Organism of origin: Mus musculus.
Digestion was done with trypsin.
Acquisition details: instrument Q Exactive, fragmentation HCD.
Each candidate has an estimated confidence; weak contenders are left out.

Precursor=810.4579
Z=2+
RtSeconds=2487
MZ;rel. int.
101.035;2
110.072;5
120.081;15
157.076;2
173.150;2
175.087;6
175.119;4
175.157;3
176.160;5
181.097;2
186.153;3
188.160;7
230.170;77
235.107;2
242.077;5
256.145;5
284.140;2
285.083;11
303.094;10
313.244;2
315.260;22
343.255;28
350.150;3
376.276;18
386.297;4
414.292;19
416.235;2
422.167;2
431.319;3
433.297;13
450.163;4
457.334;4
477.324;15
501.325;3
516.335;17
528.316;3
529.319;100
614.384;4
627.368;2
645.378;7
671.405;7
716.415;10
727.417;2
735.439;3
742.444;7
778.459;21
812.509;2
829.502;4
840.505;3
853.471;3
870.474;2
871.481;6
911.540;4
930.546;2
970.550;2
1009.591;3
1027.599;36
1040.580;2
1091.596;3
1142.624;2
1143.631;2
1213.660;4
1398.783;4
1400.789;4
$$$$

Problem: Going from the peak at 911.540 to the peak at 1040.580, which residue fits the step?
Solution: Observed difference: 129.040. Matching residue: glutamate (E). Residue mass: 129.043.

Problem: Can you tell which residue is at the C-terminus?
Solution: K (lysine).

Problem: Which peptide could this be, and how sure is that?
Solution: [+229.1629]-IADPTLAEM[+15.9949]GK[+229.1629] (confident)

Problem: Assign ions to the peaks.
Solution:
cleaved tag: 230.170
a1: 315.260
b1: 343.255
y1: 376.276
a2: 386.297
b2: 414.292
y2: 433.297
a3: 501.325
y3-CH4SO: 516.335
b3: 529.319
y4-CH4SO: 645.378
y5-CH4SO: 716.415
b5: 727.417
prec-CH4SO++: 778.459
a6: 812.509
y6-CH4SO: 829.502
b6: 840.505
b7: 911.540
y7-CH4SO: 930.546
y8-CH4SO: 1027.599
b8: 1040.580
y8: 1091.596
y9-CH4SO: 1142.624
y9-CH4SO 13C: 1143.631
y10-CH4SO: 1213.660

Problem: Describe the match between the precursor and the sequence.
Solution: The calculated m/z is 810.4576, so the error is +0.4 ppm.

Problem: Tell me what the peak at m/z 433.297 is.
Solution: You are looking at y2 at m/z 433.297, which corresponds to the last 2 residues (GK), charge 1+.

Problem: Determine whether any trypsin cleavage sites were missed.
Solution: Zero missed sites.